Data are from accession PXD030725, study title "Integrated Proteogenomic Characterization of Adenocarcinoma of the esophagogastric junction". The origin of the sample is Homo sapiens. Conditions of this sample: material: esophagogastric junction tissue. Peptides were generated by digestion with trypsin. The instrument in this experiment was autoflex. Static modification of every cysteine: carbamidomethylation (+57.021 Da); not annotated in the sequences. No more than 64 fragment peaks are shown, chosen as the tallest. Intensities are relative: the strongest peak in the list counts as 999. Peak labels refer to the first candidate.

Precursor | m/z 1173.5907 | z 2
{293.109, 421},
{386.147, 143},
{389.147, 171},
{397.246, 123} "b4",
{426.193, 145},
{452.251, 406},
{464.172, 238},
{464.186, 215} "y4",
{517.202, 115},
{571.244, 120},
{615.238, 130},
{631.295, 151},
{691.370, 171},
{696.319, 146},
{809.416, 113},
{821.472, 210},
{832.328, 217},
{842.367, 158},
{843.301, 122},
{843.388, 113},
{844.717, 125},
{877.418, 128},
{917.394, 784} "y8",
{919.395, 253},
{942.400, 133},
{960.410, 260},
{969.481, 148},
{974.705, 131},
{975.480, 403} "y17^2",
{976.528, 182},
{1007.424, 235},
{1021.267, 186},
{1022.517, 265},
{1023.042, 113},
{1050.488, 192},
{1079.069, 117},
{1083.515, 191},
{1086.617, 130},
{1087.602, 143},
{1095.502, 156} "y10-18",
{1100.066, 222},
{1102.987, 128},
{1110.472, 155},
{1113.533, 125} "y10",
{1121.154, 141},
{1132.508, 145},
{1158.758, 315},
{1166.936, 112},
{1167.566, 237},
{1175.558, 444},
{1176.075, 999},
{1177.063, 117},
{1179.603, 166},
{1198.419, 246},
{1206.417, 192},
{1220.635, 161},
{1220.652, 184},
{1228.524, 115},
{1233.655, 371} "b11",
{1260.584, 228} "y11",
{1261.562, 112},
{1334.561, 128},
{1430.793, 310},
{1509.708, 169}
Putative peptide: (+26.02)-SLGLPENHIVFPVPIDQCIDG
Posterior probability: 35%